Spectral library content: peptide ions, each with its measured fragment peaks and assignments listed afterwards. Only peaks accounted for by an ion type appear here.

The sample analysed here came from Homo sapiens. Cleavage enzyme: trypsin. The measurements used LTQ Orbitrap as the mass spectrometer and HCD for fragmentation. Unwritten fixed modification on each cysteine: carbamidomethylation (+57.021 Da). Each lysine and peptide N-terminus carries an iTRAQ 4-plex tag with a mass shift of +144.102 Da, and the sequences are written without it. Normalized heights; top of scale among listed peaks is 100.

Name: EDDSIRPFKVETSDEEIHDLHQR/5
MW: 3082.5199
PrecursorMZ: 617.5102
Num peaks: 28
110.071 73 imm(H)
120.081 16 imm(F)
145.108 19 tag ion
158.092 11 y1-NH3+
175.118 29 y1+
251.149 15 IH internal
253.093 14 HD internal
303.176 15 y2+
366.177 7 IHD internal
389.178 22 b2+
403.206 24 y6++
430.715 17 b6++
440.235 56 y3+
454.277 30 SIRP internal
459.748 19 y7++
504.206 60 b3+
535.622 12 b11+++
553.320 75 y4+
591.239 9 b4+
614.108 10 prec-NH3^5
636.657 58 b14+++
636.991 75 b14+++ isotope
668.346 100 y5+
679.670 22 b15+++
722.686 41 b16+++
723.019 62 b16+++ isotope
760.385 8 b17+++
805.405 12 y6+
Estimated probability: 99%

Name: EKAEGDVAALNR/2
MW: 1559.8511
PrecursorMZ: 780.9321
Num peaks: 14
145.109 44 tag ion
158.092 15 y1-NH3+
175.118 32 y1+
274.151 14 b1+
402.244 16 y3+
459.742 60 b6++
473.283 19 y4+
509.276 22 b7++
544.318 14 y5+
546.349 29 b2+
617.386 20 b3+
643.388 100 y6+
746.425 23 b4+
815.433 13 y8+
Estimated probability: 99%

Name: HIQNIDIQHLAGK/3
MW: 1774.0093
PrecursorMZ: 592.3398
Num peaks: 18
110.071 58 imm(H)
145.109 27 tag ion
223.155 6 HL-CO internal
251.150 11 HL internal
282.168 7 b1+
291.215 53 y1+
348.236 46 y2+
395.252 4 b2+
402.247 5 y3-NH3+
419.273 100 y3+
523.311 7 b3+
532.357 45 y4+
637.355 10 b4+
669.417 17 y5+
682.378 5 y11-NH3++
750.436 5 b5+
865.463 7 b6+
978.542 4 b7+
Estimated probability: 99%